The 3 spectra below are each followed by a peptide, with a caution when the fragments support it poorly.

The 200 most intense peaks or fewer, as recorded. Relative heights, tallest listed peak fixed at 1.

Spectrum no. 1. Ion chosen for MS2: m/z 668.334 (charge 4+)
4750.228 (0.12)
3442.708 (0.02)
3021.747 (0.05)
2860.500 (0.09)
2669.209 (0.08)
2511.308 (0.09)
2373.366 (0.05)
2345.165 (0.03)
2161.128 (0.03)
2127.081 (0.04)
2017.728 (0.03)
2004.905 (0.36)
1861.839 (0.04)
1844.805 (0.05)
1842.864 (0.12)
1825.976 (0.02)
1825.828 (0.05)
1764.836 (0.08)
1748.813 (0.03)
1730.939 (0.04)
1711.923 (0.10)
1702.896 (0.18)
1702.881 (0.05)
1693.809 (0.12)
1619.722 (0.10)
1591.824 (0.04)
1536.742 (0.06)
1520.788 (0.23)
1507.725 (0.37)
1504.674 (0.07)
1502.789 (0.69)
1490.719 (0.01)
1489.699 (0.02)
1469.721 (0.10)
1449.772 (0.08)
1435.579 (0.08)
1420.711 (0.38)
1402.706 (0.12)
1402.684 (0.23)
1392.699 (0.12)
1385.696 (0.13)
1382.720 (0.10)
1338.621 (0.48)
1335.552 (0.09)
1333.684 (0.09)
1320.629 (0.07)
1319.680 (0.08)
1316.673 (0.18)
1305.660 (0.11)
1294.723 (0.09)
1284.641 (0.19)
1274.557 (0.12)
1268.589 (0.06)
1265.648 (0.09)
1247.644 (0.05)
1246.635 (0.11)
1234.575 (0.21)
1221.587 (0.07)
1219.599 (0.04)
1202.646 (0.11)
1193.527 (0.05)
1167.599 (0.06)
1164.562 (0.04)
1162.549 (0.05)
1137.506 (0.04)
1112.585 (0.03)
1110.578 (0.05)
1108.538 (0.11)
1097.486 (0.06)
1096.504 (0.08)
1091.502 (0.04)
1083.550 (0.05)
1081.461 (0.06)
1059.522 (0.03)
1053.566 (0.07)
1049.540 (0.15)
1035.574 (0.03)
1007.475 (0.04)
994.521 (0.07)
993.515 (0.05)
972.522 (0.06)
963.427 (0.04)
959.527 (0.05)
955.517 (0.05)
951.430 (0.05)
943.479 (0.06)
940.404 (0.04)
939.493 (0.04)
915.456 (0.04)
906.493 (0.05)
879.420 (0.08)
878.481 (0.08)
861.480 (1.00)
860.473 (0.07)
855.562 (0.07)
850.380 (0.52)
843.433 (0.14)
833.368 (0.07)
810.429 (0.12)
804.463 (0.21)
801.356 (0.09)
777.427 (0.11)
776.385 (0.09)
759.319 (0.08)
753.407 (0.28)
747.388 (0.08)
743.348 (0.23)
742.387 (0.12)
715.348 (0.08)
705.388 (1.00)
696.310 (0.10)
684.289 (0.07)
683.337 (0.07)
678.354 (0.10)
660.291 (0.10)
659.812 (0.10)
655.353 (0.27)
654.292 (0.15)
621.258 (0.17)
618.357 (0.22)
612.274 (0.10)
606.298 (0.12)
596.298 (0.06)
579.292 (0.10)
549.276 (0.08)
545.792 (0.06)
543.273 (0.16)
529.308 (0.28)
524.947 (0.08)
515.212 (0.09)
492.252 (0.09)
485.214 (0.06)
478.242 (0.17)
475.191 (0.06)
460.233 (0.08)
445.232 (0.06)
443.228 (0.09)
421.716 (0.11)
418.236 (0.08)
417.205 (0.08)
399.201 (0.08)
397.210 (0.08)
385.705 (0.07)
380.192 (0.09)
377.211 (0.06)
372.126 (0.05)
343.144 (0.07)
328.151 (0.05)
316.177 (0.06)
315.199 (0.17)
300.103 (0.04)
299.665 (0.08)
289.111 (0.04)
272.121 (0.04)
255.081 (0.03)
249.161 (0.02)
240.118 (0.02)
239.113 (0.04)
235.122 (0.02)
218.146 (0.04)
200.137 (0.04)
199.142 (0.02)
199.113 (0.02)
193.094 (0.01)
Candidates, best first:
1) HPVGSHQVPGLHSSVVTTPGS(ph)PSLGR (prob. 90%)
Molecular formula: C112H181N36O38P
Calculated mass: 2669.3075 Da
Species: Mus musculus
Order not shown by the fragments: H1-P2, V3-S5, H6-Q7, G10-H12, V15-T17, P19-G20, P22-R26
Identified fragments:
235.122,b(2)
299.665,y(6)-H3PO4(2+)
316.177,b(3)-H2O
421.716,b(8)(2+)
445.232,b(13)(3+)
460.233,b(5)-H2O
478.242,b(5)
529.308,y(5)
579.292,PGLHSS internal
606.298,PVGSHQ internal
655.353,y(7)-H3PO4
696.310,y(6)
743.348,b(7)
833.368,y(8)-NH3
850.380,y(8)
939.493,b(9)
951.430,y(9)
1053.566,y(11)-H3PO4
1246.635,b(12)
1247.644,b(12) iso1
1316.673,b(13)-NH3
1320.629,y(13)-NH3
1333.684,b(13)
1402.706,b(14)-H2O
1420.711,b(14)
1702.896,b(17)-NH3
1730.939,y(18)-H3PO4

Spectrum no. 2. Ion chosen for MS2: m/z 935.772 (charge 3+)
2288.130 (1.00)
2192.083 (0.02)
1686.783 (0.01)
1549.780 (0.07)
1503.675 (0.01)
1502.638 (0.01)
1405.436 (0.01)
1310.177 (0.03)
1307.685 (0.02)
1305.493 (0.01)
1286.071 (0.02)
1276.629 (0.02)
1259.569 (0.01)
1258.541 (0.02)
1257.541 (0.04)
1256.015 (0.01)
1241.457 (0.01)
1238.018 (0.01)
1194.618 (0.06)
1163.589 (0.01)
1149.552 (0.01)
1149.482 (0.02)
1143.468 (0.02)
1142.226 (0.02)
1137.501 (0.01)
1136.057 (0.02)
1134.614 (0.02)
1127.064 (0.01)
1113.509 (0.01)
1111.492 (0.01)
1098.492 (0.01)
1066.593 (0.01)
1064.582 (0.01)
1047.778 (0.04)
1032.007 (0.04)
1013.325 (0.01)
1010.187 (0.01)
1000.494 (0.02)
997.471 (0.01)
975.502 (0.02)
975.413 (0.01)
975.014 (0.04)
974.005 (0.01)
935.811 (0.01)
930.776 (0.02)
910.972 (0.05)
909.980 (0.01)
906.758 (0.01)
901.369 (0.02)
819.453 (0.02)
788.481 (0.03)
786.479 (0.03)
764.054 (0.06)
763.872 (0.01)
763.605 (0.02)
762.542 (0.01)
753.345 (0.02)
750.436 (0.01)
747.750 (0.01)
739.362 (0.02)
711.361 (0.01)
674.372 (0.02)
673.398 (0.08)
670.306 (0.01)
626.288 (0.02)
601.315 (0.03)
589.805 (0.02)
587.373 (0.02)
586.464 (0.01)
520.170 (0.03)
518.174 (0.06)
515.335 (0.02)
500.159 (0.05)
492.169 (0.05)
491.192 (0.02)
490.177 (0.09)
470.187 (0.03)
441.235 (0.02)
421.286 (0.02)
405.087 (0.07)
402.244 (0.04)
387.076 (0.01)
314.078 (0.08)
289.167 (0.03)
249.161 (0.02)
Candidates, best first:
1) C(pyrocam)C(cam)TLPEDQRLPC(cam)VEDYLSAILNR (prob. 40%)
Identified fragments:
289.167,y(2)
387.076,b(3)-H2O
402.244,y(3)
405.087,b(3)
441.235,TLPE internal
470.187,PEDQ internal
490.177,a(4)
500.159,b(4)-H2O
515.335,y(4)
518.174,b(4)
626.288,PEDQR internal
673.398,y(6)
786.479,y(7)
909.980,y(15)(2+)
974.005,y(16)(2+)
1064.582,y(9)
1136.057,y(19)-NH3(2+)
1137.501,b(19)-NH3(2+)
1143.468,b(9)
1549.780,y(13)
2288.130,y(19)

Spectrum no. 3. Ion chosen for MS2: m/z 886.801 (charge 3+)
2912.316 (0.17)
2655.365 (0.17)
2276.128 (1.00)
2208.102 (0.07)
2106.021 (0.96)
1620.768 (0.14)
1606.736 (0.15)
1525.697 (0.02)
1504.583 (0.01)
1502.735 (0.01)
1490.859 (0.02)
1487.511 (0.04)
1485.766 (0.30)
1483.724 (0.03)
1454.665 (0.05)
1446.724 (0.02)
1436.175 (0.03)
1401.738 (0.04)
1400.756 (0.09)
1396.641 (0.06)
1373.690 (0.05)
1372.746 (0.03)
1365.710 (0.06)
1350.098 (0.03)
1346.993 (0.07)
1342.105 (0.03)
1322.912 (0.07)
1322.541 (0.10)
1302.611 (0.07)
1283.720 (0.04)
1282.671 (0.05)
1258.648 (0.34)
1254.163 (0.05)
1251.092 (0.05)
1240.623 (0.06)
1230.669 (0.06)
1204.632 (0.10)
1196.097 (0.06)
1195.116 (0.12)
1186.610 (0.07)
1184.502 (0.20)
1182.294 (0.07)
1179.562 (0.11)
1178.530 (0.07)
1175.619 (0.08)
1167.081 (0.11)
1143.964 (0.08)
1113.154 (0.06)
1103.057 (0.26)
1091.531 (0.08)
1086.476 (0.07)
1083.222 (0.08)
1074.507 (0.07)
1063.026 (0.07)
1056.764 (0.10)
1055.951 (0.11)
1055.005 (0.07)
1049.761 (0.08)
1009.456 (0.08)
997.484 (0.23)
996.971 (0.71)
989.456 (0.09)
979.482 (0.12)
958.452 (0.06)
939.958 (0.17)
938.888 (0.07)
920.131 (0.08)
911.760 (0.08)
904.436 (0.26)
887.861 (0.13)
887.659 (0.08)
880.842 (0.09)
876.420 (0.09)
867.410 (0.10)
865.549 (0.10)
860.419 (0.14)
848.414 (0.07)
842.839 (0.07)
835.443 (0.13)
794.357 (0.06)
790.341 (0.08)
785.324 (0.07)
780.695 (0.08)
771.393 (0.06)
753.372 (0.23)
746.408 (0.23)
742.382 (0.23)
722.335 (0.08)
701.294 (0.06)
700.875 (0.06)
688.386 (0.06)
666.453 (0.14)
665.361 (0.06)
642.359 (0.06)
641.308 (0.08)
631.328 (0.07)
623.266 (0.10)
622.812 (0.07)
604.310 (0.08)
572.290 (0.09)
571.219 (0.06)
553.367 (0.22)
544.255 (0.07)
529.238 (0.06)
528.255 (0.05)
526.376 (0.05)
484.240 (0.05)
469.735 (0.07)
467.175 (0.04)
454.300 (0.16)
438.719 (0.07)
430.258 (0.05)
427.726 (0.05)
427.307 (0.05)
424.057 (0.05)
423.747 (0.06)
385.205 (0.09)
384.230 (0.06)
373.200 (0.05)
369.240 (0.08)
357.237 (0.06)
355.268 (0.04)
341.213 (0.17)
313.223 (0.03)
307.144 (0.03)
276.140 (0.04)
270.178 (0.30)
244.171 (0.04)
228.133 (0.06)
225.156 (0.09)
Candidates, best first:
1) GVLIAVLDTGVDPGAPGMQVTTDGKPK with a sodium ion in place of a proton (+21.982 Da) (unlocalised) (prob. 40%)
Identified fragments:
228.133,QV internal
270.178,b(3)
454.300,b(5)
553.367,b(6)
572.290,y(11)-H2O(2+)
666.453,b(7)
742.382,y(15)(2+)
746.408,y(7)
860.419,y(17)(2+)
996.971,y(20)(2+)
1103.057,y(22)(2+)
1175.619,b(12)
1186.610,y(24)-NH3(2+)
1195.116,y(24)(2+)
1240.623,y(12)-H2O
1258.648,y(12)
1372.746,a(15)
1400.756,b(15)
1620.768,y(16)
2106.021,y(21)
2276.128,y(23)

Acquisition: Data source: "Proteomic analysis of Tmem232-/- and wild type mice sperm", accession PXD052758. Sample origin: Mus musculus. The study asks how loss of the transmembrane protein TMEM232 causes immotile, malformed sperm and male infertility in mice. Sperm from caudal epididymides of three Tmem232 knockout and three wild-type adult mice were compared by TMT-labelled quantitative proteomics. Protein cleavage by trypsin. MS instrument: timsTOF Pro. These are deconvoluted peaks, so an ion of higher charge, the precursor included, can appear at its 1+ m/z.